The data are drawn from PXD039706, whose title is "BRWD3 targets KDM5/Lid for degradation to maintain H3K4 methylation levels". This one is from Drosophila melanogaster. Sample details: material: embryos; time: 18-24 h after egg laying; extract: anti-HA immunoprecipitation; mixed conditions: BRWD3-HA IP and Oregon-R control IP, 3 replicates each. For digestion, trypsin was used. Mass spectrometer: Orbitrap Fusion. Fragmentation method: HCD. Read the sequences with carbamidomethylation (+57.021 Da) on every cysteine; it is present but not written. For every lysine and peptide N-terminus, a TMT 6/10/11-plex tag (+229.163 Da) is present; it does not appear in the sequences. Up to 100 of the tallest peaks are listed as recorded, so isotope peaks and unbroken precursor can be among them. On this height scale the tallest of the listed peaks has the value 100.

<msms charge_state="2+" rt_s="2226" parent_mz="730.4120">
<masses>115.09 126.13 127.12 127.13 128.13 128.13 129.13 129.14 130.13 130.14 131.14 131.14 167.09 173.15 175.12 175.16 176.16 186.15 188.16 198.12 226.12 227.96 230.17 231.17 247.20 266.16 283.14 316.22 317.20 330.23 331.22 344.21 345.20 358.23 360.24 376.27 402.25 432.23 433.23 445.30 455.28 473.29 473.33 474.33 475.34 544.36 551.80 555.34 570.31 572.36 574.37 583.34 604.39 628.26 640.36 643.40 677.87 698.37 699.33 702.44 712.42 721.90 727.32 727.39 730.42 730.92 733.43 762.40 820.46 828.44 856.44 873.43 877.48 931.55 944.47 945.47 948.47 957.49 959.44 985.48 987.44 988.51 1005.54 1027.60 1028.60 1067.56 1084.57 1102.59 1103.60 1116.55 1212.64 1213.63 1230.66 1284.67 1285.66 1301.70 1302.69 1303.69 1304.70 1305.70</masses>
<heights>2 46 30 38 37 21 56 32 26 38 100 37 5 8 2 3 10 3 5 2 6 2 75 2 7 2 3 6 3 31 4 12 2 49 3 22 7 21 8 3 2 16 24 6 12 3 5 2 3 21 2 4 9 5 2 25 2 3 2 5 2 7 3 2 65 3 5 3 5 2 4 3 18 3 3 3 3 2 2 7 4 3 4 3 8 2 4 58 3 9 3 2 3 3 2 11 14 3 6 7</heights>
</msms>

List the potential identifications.
QPQGSEEVK 99%

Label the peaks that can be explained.
376.27 [y1]; 475.34 [y2]; 604.39 [y3]; 733.43 [y4]; 820.46 [y5]; 877.48 [y6]; 1005.54 [y7]; 1102.59 [y8]; 551.80 [y8++]; 358.23 [b1]; 455.28 [b2]; 583.34 [b3]; 640.36 [b4]; 727.39 [b5]; 856.44 [b6]; 985.48 [b7]; 988.51 [y7-NH3]; 1084.57 [y8-H2O]; 330.23 [a1]; 555.34 [a3]; 828.44 [a6]; 957.49 [a7]; 721.90 [parent-NH3++]; 730.42 [parent++]; 283.14 [int. PQG]; 628.26 [int. PQGSEE]; 230.17 [whole tag]; 126.13 [reporter]; 127.12 [reporter]; 127.13 [reporter]; 128.13 [reporter]; 128.13 [reporter]; 129.13 [reporter]; 129.14 [reporter]; 130.13 [reporter]; 130.14 [reporter]; 131.14 [reporter]; 131.14 [reporter]; 231.17 [whole tag 13C]; 730.92 [parent++ 13C]; 1103.60 [y8 13C]

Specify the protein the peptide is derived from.
NADPH--cytochrome P450 reductase (Cpr, Q27597), residues 502 to 510; it is shared, with other genes numbering 2.

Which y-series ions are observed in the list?
y1, y2, y3, y4, y5, y6, y7 and y8.